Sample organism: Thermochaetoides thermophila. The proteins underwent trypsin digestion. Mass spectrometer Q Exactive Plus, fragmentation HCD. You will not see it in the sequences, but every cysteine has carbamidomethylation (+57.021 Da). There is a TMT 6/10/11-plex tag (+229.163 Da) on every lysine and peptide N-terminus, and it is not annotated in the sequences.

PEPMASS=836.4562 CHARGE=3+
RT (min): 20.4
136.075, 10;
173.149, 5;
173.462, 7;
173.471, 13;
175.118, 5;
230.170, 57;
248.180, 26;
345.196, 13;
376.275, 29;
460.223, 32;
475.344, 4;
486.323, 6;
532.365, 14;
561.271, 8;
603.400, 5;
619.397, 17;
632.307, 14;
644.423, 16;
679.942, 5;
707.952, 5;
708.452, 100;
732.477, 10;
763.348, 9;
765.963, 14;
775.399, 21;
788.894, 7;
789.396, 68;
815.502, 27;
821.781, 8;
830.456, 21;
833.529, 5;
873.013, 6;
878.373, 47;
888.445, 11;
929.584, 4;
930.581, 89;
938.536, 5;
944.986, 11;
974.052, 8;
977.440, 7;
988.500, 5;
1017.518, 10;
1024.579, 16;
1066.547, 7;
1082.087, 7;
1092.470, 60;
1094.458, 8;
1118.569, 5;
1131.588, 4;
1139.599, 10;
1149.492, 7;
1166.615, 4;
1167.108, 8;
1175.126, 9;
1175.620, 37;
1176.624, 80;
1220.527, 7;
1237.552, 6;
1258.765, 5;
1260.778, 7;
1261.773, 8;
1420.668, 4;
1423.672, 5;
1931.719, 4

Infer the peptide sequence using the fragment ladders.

Precursor m/z 836.4562, charge 3+, neutral mass 2506.347 Da.

With water plus a proton (19.018) as the starting point, the y ladder from the C-terminus reads:
y1 376.275: +357.257 = K(+229.16)
y2 475.344: +99.069 = V
y3 532.365: +57.021 = G
y4 619.397: +87.032 = S
y5 732.477: +113.080 = L/I
y6 833.529: +101.052 = T
y7 930.581: +97.052 = P
Delta mass, final y ion to intact peptide (MH+): 1576.77 = residues not identified by this step

b ladder (N-terminus first), start = proton (1.007):
b1 345.196: +344.189 = D with the terminal +229.16
b2 460.223: +115.027 = D
b3 561.271: +101.048 = T
b4 632.307: +71.036 = A
b5 763.348: +131.041 = M
b6 878.373: +115.025 = D
b7 977.440: +99.067 = V
b8 1092.470: +115.030 = D
b9 1149.492: +57.022 = G
b10 1220.527: +71.035 = A

Between the cleavages of b 1220.527 and y 930.581, by the precursor mass: 357.25 = K(+229.16)

The matching peptide is DDTAMDVDGAKPTLSGVK; 2506.356 Da is its calculated mass. The masses do not tell L from I, so that choice is not read from the ladders.

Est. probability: 0.99
Fragment annotation: 708.452 y10++ | 930.581 y7+ | 789.396 b11++ | 1092.470 b8+ | 230.170 whole tag | 878.373 b6+ | 460.223 b2+ | 376.275 y1+ | 815.502 y12++ | 830.456 parent-H2O+++ | 619.397 y4+ | 1024.579 y16++ | 644.423 y8++ | 765.963 y11++ | 532.365 y3+ | 632.307 b4+ | 345.196 b1+ | 944.986 b14++ | 888.445 b13++ | 732.477 y5+ | 763.348 b5+ | 974.052 y15++ | 561.271 b3+ | 1149.492 b9+ | 1220.527 b10+ | 1082.087 y17++ | 977.440 b7+ | 1066.547 b17++ | 873.013 y13++ | 486.323 int(GAK) | 833.529 y6+ | 988.500 b15++ | 679.942 y9++ | 938.536 y14++ | 475.344 y2+